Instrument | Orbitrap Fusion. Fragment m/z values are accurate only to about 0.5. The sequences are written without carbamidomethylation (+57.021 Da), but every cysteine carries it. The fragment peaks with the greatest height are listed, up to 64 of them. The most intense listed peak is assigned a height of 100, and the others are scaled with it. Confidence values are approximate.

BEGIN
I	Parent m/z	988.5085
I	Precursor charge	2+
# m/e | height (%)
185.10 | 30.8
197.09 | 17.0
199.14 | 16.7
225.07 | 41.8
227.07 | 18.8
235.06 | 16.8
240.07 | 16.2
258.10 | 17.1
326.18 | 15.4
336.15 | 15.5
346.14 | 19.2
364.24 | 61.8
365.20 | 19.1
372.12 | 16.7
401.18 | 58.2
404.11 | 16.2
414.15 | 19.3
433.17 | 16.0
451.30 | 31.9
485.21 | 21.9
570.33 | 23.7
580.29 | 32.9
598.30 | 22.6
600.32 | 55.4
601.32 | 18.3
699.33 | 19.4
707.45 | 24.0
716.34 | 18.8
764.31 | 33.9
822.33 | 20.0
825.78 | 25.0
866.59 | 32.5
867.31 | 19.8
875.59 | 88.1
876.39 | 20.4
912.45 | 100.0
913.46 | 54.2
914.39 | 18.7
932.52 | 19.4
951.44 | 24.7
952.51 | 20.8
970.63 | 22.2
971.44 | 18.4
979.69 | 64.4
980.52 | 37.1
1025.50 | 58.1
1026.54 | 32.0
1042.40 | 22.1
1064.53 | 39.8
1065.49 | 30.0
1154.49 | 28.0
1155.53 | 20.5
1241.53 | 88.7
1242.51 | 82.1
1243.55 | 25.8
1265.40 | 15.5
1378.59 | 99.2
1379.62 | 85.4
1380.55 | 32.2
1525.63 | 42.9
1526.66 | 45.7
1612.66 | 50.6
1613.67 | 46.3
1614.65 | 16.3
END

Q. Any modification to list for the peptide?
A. Affirmative: a heavy SILAC label on R17.

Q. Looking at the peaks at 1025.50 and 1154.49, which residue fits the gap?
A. The step is 128.99; glutamate (E) has residue mass 129.04 and matches it.

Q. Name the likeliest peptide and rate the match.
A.
1. LLHSFHSELPVLSDSER[+10.0083] | 0.99

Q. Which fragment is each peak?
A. 185.10: y_1+ | 199.14: a_2+ | 227.07: b_2+ | 336.15: a_3+ | 346.14: b_3-H2O+ | 364.24: b_3+ | 365.20: b_3+ isotope | 401.18: y_3+ | 433.17: b_4-H2O+ | 451.30: b_4+ | 570.33: a_5+ | 580.29: b_5-H2O+ | 598.30: b_5+ | 699.33: y_6-NH3+ | 707.45: a_6+ | 716.34: y_6+ | 822.33: b_7+ | 875.59: y_15++ | 912.45: y_8+ | 913.46: y_8+ isotope | 951.44: b_8+ | 979.69: precursor-H2O++ | 1025.50: y_9+ | 1026.54: y_9+ isotope | 1064.53: b_9+ | 1065.49: b_9+ isotope | 1154.49: y_10+ | 1155.53: y_10+ isotope | 1241.53: y_11+ | 1242.51: y_11+ isotope | 1378.59: y_12+ | 1379.62: y_12+ isotope | 1525.63: y_13+ | 1526.66: y_13+ isotope | 1612.66: y_14+ | 1613.67: y_14+ isotope

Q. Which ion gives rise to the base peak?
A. m/z 912.45 is due to y_8+, that is, the last 8 residues (PVLSDSER), charge 1+.

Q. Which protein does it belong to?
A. Nuclear pore complex protein Nup88 (NUP88, Q99567), residues 643 to 659.

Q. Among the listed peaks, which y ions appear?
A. y1, y3, y6, y8, y9, y10, y11, y12, y13, y14 and y15.